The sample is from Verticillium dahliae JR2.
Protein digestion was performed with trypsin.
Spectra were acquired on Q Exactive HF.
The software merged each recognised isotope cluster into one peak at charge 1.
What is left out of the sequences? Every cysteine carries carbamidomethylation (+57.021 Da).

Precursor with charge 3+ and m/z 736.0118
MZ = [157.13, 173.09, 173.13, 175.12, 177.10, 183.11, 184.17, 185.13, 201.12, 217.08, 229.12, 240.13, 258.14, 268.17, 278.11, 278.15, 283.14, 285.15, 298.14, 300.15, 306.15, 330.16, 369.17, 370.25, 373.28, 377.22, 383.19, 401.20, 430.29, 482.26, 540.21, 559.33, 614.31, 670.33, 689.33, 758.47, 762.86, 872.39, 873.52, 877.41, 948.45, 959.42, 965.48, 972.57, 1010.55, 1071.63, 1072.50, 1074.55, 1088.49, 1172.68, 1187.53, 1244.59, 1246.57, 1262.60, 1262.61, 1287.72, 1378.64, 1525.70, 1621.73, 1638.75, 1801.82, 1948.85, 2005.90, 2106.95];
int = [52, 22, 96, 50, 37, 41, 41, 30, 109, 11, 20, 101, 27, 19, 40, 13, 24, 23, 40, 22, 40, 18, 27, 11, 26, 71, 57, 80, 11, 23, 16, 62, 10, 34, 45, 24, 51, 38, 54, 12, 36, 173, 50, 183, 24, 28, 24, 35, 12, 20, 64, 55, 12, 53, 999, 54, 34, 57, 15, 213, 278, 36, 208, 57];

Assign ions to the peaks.
y1 +R = 175.12, y3 +VR = 430.29, y4 +E = 559.33, y8 = 965.48, y11 +PAE = 1262.61, y12(2+) +D = 689.33, y13(2+) +F = 762.86, y14 +N = 1638.75, y15 +Y = 1801.82, y17 +GF = 2005.90, y18 +T = 2106.95, b2 +VT = 201.12, b3 +G = 258.14, y7-NH3 = 877.41, y8-NH3 = 948.45, y14-NH3 = 1621.73, b2-H2O = 183.11, b3-H2O = 240.13, a2 = 173.13, internal-EV = 229.12, internal-YN = 278.11, internal-PAE = 298.14, internal-TGF = 306.15, internal-PAEA = 369.17, internal-YNFD = 540.21

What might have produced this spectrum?
VTGFYNFDPAEAGYDEVRR
Estimated probability: 0.99

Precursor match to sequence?
The calculated m/z equals 736.0115; accordingly, the error equals +0.4 ppm.